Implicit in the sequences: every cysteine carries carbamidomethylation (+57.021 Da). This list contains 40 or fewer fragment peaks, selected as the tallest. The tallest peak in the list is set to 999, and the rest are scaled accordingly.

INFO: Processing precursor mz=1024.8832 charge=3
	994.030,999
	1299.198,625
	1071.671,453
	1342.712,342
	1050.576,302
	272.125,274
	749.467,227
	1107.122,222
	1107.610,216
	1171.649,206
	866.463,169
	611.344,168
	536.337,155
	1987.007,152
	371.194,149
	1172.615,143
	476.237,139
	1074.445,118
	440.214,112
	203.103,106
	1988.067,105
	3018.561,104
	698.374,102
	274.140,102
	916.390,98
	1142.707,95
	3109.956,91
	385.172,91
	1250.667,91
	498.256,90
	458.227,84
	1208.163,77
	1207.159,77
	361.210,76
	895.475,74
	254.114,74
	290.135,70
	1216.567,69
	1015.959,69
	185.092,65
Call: TTSVSPSAELLPDSTSEEVAPPKPPLPGIR
Estimated confidence: good
Modified residues: none
Monoisotopic mass: 3071.6027 Da
Mass error: +8.2 ppm
Intensity explained: 73%
Bond coverage: 13 of 29
Taxon: Mus musculus
Measured neutral mass: 3071.628 Da
Peak identities:
y7 749.467
y10 +PPK 1071.671
y10++ 536.337
y11 +A 1142.707
y19++ 994.030
y20++ +L 1050.576
y21++ +L 1107.122
y22++ +E 1171.649
y23++ +A 1207.159
y24++ +S 1250.667
y25++ +P 1299.198
y26++ +S 1342.712
b2 +TT 203.103
b3 +S 290.135
b5 +VS 476.237
b2-H2O 185.092
b3-H2O 272.125
b4-H2O 371.194
b5-H2O 458.227
int SVS 274.140
int PSAE 385.172
int PSAEL 498.256
int PSAELL 611.344

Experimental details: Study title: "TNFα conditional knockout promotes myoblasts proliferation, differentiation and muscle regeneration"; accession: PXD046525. Sampled organism(s): Mus musculus. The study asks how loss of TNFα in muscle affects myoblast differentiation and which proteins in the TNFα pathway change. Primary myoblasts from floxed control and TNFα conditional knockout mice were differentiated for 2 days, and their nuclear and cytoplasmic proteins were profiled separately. Sample details: material: primary myoblasts; genotype: floxed control (Tnf flox); time: 2 days differentiation; extract: cytoplasmic protein fraction. Proteolysis: trypsin. Spectra were recorded on Orbitrap Exploris 480 using HCD fragmentation.